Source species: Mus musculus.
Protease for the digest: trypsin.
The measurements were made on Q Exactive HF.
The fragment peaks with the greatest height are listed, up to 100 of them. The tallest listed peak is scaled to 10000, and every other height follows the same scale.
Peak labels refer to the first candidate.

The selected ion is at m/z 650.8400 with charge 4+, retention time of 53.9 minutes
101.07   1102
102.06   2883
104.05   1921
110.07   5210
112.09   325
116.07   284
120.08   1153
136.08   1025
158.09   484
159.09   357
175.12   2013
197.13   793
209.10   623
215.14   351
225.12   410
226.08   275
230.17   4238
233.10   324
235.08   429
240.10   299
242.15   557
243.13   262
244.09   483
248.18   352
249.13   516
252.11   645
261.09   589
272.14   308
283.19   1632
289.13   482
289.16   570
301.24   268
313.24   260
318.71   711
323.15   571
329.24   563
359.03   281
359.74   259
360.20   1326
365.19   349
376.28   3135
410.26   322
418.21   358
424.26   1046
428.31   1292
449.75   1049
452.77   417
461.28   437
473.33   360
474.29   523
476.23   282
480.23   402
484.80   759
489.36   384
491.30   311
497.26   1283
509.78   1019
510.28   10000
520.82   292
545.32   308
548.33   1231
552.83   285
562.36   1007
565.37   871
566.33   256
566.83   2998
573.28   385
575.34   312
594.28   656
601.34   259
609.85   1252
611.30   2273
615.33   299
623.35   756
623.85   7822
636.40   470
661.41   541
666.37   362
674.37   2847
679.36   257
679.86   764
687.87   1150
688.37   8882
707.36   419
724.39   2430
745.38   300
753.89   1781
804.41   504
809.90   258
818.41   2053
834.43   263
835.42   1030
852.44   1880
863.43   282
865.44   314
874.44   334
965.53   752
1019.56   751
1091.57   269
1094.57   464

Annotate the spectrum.
- 101.07: Q immonium
- 102.06: E immonium
- 104.05: M immonium
- 110.07: H immonium
- 112.09: R-NH3 immonium
- 158.09: y1-NH3
- 175.12: y1
- 209.10: HA internal
- 215.14: EI-CO internal
- 225.12: EI-H2O internal
- 226.08: NE-H2O internal
- 230.17: whole tag
- 233.10: ME-CO internal
- 242.15: IQ internal
- 243.13: EI internal
- 244.09: NE internal
- 249.13: y4++
- 252.11: NH internal
- 261.09: ME internal
- 272.14: y2-NH3
- 289.16: y2
- 323.15: NHA internal
- 359.74: b2++
- 360.20: y3
- 365.19: LNH internal
- 418.21: y7-NH3++
- 424.26: b3++
- 452.77: b4++
- 480.23: y4-NH3
- 497.26: y4
- 510.28: b5++
- 566.83: b6++
- 594.28: y5-NH3
- 611.30: y5
- 615.33: b7-NH3++
- 623.85: b7++
- 679.36: b8-H2O++
- 679.86: b8-NH3++
- 688.37: b8++
- 707.36: y6-NH3
- 724.39: y6
- 745.38: b9-NH3++
- 753.89: b9++
- 809.90: b10-NH3++
- 818.41: b10++
- 835.42: y7-NH3
- 852.44: y7
- 965.53: y8
- 1019.56: b5
- 1094.57: y9

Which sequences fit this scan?
(+229.16)-K(+229.16)MEGDLNEMEIQLNHANR
Certainty: very high, 99%
Next best: none found
Probably co-isolated: (+229.16)-VVHAFDM(+15.99)EDLGDK(+229.16), 3+, precursor 650.67. Ions: y1 376.28, b2 428.31, y2 491.30, y3 548.33, b3 565.37, b4 636.40, y4 661.41